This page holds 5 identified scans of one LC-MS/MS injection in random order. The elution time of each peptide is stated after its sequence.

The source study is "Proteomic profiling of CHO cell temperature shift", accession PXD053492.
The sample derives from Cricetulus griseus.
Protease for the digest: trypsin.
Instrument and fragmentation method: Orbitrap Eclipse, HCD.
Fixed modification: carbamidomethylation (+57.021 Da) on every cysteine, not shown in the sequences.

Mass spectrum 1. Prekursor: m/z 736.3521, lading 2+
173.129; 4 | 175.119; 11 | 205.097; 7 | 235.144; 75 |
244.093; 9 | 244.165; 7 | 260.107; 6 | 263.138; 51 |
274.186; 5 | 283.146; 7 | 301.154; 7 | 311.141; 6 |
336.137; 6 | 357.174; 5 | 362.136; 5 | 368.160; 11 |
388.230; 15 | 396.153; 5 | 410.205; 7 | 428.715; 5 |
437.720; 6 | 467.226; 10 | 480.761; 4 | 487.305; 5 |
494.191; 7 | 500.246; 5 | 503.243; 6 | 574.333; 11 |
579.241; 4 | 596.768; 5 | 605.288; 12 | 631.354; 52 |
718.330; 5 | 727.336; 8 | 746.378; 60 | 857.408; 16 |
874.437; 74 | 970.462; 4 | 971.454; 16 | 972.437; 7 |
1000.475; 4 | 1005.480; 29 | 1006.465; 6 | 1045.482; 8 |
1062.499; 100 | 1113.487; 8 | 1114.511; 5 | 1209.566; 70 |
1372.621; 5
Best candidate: VYFGMQDGSVNVR
Reliability: 0.99
Labelled peaks: 175.119 is y1, 205.097 is internal FG, 235.144 is a2, 244.093 is internal QD, 260.107 is internal MQ, 263.138 is b2, 274.186 is y2, 283.146 is internal YF-CO, 311.141 is internal YF, 336.137 is internal FGM, 368.160 is internal YFG, 388.230 is y3, 410.205 is b3, 428.715 is y8-H2O^2, 437.720 is y8^2, 467.226 is b4, 487.305 is y4, 503.243 is y9^2, 574.333 is y5, 596.768 is y11-NH3^2, 605.288 is y11^2, 631.354 is y6, 727.336 is prec-H2O^2, 746.378 is y7, 857.408 is y8-NH3, 874.437 is y8, 1005.480 is y9, 1045.482 is y10-NH3, 1062.499 is y10, 1209.566 is y11, 1372.621 is y12
Recorded at 75.5 min

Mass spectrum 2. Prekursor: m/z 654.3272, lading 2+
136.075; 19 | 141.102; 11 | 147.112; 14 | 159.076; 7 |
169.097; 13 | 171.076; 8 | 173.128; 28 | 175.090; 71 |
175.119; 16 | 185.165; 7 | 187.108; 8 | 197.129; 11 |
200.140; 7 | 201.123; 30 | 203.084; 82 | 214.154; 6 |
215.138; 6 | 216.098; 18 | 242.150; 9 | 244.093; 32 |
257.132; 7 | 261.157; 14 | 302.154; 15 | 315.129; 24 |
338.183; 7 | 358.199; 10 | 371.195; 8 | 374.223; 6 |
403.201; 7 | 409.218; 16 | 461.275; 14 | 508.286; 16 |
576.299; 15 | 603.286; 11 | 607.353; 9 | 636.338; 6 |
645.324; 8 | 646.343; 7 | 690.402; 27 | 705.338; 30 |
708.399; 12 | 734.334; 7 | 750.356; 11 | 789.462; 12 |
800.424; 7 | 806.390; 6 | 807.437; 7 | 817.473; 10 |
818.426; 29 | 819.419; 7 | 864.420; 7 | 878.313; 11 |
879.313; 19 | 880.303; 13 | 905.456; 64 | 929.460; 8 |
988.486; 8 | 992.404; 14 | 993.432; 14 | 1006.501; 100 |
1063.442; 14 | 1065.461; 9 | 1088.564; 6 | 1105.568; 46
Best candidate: AMVTSLEDSLNK
Reliability: 0.99
Labelled peaks: 147.112 is y1, 173.128 is internal VT-CO, 175.090 is a2, 201.123 is internal VT, 203.084 is b2, 261.157 is y2, 302.154 is b3, 403.201 is b4, 461.275 is y4, 576.299 is y5, 645.324 is prec-H2O^2, 705.338 is y6, 800.424 is y7-H2O, 818.426 is y7, 905.456 is y8, 988.486 is y9-H2O, 1006.501 is y9, 1105.568 is y10
Recorded at 71.5 min

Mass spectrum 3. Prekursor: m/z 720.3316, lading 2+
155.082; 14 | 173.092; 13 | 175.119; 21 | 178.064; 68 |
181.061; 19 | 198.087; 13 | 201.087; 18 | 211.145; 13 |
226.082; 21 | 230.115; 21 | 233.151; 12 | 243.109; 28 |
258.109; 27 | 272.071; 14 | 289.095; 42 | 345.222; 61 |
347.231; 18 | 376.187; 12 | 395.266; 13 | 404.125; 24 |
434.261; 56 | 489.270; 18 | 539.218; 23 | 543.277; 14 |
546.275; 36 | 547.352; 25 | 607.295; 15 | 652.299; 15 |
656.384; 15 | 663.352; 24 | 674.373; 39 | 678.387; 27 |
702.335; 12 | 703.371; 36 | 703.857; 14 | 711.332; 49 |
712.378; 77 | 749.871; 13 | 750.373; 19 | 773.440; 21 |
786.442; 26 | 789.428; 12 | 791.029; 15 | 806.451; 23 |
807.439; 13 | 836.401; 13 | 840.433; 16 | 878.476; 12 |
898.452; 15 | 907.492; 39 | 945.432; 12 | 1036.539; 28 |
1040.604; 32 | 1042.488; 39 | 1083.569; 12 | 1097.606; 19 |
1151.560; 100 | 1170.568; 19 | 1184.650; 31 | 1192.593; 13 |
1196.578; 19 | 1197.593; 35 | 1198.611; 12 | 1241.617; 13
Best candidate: CQDETQMISSLK
Reliability: 0.90
Labelled peaks: 272.071 is b2-NH3, 289.095 is b2, 347.231 is y3, 404.125 is b3, 434.261 is y4, 547.352 is y5, 678.387 is y6, 711.332 is prec-H2O^2, 789.428 is y7-NH3, 806.451 is y7, 907.492 is y8, 1036.539 is y9, 1151.560 is y10
Recorded at 64.2 min

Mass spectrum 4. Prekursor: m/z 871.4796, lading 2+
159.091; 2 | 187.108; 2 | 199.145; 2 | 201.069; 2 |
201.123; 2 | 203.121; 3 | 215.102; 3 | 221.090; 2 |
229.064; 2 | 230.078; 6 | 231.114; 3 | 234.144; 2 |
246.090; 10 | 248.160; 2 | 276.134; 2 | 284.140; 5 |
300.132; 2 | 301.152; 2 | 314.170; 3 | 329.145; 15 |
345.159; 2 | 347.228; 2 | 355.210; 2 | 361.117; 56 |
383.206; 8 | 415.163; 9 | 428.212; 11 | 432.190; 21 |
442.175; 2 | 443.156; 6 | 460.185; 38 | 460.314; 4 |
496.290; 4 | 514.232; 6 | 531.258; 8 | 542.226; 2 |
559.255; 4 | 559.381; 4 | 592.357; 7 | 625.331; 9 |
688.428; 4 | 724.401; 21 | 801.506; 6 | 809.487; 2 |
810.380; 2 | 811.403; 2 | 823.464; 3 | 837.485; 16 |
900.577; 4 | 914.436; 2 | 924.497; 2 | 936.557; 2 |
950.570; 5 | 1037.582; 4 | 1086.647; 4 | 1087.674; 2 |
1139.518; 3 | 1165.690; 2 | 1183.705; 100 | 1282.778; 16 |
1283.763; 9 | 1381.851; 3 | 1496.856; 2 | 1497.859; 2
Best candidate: MNDVVPWVLEVILSK
Reliability: 0.99
Labelled peaks: 159.091 is Imm-W, 187.108 is internal DV-CO, 199.145 is internal VV, 201.123 is internal LS, 215.102 is internal DV, 229.064 is b2-NH3, 230.078 is internal ND, 234.144 is y2, 246.090 is b2, 284.140 is internal PW, 314.170 is internal DVV, 329.145 is internal NDV, 347.228 is y3, 361.117 is b3, 383.206 is internal VPW, 428.212 is internal NDVV, 432.190 is a4, 442.175 is b4-H2O, 443.156 is b4-NH3, 460.185 is b4, 460.314 is y4, 496.290 is internal PWVL, 531.258 is a5, 542.226 is b5-NH3, 559.255 is b5, 559.381 is y5, 592.357 is y10^2, 625.331 is internal PWVLE, 688.428 is y6, 724.401 is internal PWVLEV, 801.506 is y7, 900.577 is y8, 1086.647 is y9, 1165.690 is y10-H2O, 1183.705 is y10, 1282.778 is y11, 1381.851 is y12, 1496.856 is y13, 1497.859 is y13 M+1
Recorded at 140.5 min

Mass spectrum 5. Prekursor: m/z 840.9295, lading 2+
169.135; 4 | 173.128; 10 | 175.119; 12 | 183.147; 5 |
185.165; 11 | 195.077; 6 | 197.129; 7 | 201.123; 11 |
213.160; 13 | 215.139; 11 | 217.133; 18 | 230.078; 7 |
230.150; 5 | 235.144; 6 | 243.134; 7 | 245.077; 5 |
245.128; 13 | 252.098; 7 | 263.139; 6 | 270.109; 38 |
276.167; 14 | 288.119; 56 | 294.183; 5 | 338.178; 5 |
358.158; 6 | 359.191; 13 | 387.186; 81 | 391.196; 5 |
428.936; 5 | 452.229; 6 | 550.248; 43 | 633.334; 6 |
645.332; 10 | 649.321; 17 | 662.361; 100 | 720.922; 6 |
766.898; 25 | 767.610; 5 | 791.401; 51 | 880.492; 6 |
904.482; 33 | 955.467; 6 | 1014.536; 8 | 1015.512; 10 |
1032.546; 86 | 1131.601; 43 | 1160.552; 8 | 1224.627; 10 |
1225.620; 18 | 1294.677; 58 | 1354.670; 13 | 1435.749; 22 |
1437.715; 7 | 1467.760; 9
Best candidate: (+42.01)-STGVYVQLEPLNYR
Reliability: 0.99
Labelled peaks: 175.119 is y1, 215.139 is internal LE-CO, 235.144 is internal VY-CO, 243.134 is internal LE, 263.139 is internal VY, 270.109 is b3-H2O, 288.119 is b3, 338.178 is y2, 359.191 is a4, 387.186 is b4, 391.196 is internal YVQ, 452.229 is y3, 550.248 is b5, 645.332 is y5-NH3, 649.321 is b6, 662.361 is y5, 791.401 is y6, 904.482 is y7, 1014.536 is y8-H2O, 1015.512 is y8-NH3, 1032.546 is y8, 1131.601 is y9, 1294.677 is y10
Recorded at 114.2 min